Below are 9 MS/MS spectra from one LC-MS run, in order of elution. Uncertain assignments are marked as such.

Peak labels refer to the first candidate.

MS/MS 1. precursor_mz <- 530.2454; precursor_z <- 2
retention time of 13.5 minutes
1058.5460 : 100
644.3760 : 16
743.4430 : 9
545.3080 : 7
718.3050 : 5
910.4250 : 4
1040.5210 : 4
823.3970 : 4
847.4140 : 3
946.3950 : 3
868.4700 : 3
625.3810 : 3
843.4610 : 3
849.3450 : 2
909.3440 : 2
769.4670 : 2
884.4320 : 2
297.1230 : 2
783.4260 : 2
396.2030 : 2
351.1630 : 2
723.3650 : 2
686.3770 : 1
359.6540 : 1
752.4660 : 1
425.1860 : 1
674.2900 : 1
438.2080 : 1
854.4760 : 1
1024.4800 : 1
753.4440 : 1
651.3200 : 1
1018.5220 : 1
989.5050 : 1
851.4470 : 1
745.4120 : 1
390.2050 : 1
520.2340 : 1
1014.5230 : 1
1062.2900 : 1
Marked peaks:
359.65	y6++
718.31	y6
849.35	y7
946.40	y8
Best candidate: IPMPESDDR
Confidence in the match: 90%
Not ruled out: none found
Share of listed intensity explained: 6%
Residues whose order the peaks leave open: P4-R9

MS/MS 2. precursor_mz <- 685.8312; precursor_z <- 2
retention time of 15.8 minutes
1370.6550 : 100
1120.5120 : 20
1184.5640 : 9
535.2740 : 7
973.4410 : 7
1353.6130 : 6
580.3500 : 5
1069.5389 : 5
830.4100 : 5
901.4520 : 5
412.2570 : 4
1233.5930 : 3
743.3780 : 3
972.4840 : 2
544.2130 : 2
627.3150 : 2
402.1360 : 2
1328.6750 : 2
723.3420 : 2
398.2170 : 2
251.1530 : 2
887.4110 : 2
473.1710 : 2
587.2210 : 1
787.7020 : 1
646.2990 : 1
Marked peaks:
251.15	b2
398.22	b3
723.34	y5
887.41	b7-H2O
973.44	y7
1120.51	y8
1233.59	y9
1370.66	precursor
Best candidate: HLFSYEQQYR
Confidence in the match: 90%
Not ruled out: none found
Share of listed intensity explained: 68%
Residues whose order the peaks leave open: S4-Y5, E6-R10

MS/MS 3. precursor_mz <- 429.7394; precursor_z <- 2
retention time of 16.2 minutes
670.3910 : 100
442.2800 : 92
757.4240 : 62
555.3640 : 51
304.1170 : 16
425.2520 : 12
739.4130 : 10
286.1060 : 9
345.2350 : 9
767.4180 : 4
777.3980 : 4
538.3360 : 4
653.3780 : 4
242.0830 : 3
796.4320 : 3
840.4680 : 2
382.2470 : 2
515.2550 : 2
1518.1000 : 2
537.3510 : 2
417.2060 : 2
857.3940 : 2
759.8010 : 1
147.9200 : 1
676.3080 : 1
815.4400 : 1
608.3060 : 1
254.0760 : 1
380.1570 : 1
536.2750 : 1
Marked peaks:
286.11	b3-H2O
304.12	b3
425.25	y4-NH3
442.28	y4
538.34	y5-NH3
555.36	y5
670.39	y6
739.41	y7-H2O
757.42	y7
Best candidate: TSDLPGLR
Confidence in the match: 99%
Not ruled out: none found
Share of listed intensity explained: 88%
Residues whose order the peaks leave open: P5-R8

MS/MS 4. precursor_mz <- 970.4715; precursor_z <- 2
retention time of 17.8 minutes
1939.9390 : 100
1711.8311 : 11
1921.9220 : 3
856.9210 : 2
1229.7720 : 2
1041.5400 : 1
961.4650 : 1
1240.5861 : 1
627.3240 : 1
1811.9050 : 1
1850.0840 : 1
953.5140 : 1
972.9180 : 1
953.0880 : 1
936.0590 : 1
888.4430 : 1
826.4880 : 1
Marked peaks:
627.32	y5
961.47	precursor-H2O++
1041.54	y9
1711.83	y17
1939.94	precursor
Best candidate: EVPASSEAGASDVLVEHSR
Confidence in the match: 60%
Not ruled out: none found

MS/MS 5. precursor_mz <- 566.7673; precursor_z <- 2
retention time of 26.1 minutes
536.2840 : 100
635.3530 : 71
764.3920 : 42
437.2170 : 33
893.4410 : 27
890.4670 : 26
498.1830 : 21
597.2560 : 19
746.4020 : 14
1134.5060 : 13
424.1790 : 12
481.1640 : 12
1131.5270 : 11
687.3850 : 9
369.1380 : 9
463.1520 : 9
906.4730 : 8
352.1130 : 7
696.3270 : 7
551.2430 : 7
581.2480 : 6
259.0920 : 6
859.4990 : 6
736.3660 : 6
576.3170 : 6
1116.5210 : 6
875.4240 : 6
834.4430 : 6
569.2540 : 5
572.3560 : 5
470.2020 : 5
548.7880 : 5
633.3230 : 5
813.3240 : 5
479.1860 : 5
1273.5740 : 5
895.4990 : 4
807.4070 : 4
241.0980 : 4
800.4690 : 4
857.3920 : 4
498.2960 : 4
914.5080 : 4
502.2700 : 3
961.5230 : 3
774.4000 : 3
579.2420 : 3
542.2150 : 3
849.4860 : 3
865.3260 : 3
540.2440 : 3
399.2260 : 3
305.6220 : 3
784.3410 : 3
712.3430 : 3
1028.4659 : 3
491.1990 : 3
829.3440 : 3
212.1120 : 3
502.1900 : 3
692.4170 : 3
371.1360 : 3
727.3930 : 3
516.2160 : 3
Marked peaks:
259.09	int EE
352.11	b3-NH3
369.14	b3
437.22	y3
481.16	b4-NH3
498.18	b4
536.28	y4
569.25	a5
579.24	b5-H2O
597.26	b5
635.35	y5
696.33	b6
764.39	y6
875.42	y7-H2O
893.44	y7
Best candidate: (-17.03)-QQEEVVFDR
Confidence in the match: 99%
Not ruled out: none found
Share of listed intensity explained: 58%
Residues whose order the peaks leave open: Q1-Q2, F7-R9

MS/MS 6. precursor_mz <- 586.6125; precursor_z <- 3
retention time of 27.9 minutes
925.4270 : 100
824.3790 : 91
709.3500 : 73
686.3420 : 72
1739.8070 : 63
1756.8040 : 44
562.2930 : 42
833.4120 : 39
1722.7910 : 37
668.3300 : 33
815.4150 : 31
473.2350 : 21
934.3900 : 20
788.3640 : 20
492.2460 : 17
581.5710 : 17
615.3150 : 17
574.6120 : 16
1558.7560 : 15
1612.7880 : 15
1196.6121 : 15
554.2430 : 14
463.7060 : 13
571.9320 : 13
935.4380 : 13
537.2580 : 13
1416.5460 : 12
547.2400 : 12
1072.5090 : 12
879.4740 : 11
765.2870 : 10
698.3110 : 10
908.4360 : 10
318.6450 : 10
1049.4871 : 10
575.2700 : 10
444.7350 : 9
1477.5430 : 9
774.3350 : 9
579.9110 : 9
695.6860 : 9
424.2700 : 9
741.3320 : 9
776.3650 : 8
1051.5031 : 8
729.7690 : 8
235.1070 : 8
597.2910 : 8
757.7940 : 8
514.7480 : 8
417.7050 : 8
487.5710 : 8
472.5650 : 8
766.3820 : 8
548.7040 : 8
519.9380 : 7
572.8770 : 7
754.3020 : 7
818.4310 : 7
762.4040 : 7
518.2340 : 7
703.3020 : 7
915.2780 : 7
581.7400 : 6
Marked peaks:
473.24	y4-H2O
562.29	y5
597.29	b5-H2O
615.32	b5
668.33	b6-H2O
686.34	b6
709.35	y6
815.42	b7-H2O
824.38	y7
833.41	b7
925.43	y8
1049.49	b9
1072.51	y9
Best candidate: EKDLEAFTDFAQTDK
Confidence in the match: 90%
Not ruled out: none found
Share of listed intensity explained: 46%
Residues whose order the peaks leave open: E1-E5, A11-K15

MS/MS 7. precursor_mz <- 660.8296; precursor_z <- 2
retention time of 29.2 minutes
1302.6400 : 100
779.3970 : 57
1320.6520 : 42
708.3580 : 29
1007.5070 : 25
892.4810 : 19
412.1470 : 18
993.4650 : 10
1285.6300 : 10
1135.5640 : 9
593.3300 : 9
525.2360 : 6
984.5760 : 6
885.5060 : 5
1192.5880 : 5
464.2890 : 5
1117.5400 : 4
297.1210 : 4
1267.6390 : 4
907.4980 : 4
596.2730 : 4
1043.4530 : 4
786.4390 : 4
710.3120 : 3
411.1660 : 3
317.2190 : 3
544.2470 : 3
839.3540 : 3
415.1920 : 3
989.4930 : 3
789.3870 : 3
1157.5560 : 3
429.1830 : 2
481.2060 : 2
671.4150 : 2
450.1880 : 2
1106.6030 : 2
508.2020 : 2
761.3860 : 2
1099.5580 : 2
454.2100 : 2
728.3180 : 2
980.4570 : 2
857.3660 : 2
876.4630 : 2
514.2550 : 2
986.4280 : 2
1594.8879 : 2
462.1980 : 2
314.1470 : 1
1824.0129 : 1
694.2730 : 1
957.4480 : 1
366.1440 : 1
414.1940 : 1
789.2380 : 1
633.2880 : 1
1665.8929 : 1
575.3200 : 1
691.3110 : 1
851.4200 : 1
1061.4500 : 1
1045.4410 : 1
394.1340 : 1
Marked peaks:
297.12	b3-NH3
314.15	b3
317.22	y3
411.17	b4-H2O
412.15	b4-NH3
464.29	y4
525.24	b5-NH3
575.32	y5-H2O
593.33	y5
596.27	b6-NH3
708.36	y6
710.31	b7-H2O
728.32	b7
761.39	y7-H2O
779.40	y7
839.35	b8-H2O
857.37	b8
892.48	y8
986.43	b9-H2O
989.49	y9-H2O
1007.51	y9
1043.45	b10-H2O
1061.45	b10
1135.56	y10
1192.59	y11
1320.65	precursor
Best candidate: QGQDLADEFGIK
Confidence in the match: 99%
Not ruled out: none found
Share of listed intensity explained: 57%
Residues whose order the peaks leave open: I11-K12

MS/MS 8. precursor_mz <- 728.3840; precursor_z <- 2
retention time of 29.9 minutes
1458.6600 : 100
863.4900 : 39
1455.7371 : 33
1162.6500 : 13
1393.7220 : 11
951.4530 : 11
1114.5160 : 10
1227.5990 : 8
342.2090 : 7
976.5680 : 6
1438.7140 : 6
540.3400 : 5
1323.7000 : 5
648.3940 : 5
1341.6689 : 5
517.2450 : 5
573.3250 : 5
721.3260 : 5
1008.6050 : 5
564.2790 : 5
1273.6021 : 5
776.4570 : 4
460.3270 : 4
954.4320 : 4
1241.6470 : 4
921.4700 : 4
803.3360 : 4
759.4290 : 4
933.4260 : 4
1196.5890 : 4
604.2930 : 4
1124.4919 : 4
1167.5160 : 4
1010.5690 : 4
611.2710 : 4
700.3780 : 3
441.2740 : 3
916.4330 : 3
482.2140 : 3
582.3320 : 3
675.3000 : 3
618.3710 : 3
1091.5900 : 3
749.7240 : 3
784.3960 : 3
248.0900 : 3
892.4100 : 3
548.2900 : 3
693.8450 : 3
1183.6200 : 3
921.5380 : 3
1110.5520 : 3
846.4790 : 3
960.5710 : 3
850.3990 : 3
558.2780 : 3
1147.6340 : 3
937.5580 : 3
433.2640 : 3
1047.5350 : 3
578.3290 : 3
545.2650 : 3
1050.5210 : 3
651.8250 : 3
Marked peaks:
648.39	y6
759.43	y7-NH3
776.46	y7
863.49	y8
976.57	y9
1162.65	y10
Best candidate: YEWLSQSTLVTK selected as M+1
Confidence in the match: 90%
Not ruled out: none found
Share of listed intensity explained: 17%
Residues whose order the peaks leave open: Y1-E2, S7-K12

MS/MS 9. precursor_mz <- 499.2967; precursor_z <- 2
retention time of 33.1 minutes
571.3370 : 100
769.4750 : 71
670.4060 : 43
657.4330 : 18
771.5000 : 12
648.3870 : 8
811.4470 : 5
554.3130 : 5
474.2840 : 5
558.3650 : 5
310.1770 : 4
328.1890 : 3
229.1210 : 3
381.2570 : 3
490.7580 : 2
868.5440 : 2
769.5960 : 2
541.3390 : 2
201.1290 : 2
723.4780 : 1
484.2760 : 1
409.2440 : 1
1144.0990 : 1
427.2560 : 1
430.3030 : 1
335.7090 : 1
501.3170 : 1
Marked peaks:
229.12	b2
310.18	b3-H2O
328.19	b3
335.71	y5++
409.24	b4-H2O
427.26	b4
474.28	y3
554.31	y4-NH3
571.34	y4
670.41	y5
769.48	y6
868.54	y7
Best candidate: EVVVPWLR
Confidence in the match: 99%
Not ruled out: none found
Share of listed intensity explained: 79%
Residues whose order the peaks leave open: W6-R8

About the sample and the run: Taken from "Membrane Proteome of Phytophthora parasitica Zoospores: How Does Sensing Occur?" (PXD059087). Source organism: Phytophthora nicotianae. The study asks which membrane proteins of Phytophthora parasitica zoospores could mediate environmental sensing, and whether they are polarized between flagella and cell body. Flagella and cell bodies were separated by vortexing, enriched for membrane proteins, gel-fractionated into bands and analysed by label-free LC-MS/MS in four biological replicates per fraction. Sample conditions: material: zoospore flagella membrane fraction; time: zoospore stage; medium: V8 liquid medium, then 2% water agar for 7 days, zoospores released in water; extract: membrane-enriched (Mem-PER), SDS-PAGE gel band in-gel tryptic digest. The protease here was trypsin. Acquisition instrument: timsTOF Pro.